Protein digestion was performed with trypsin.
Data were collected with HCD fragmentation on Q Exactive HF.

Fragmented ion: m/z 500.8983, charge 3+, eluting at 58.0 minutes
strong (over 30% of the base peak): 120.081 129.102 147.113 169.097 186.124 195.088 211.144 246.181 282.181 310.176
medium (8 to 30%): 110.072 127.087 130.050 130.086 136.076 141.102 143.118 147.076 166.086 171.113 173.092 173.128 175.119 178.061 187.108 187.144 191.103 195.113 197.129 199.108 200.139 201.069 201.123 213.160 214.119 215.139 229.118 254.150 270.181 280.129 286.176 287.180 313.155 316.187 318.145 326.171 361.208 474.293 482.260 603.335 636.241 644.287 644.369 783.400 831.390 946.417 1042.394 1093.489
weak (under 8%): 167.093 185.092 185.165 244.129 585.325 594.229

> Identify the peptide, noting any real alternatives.
#1 NVGHFDC(nem)EIDVK (confident)

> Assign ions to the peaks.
[(147.113, "y1"), (246.181, "y2"), (361.208, "y3"), (474.293, "y4"), (603.335, "y5"), (831.390, "y6"), (946.417, "y7"), (1093.489, "y8"), (644.287, "y10²⁺"), (214.119, "b2"), (129.102, "y1-H2O"), (130.086, "y1-NH3"), (585.325, "y5-H2O"), (186.124, "a2"), (110.072, "imm. H"), (120.081, "imm. F")]

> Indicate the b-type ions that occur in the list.
b2.

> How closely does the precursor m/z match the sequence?
The calculated m/z is 500.8978, so the error is +1.1 ppm.

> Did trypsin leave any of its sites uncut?
It has none.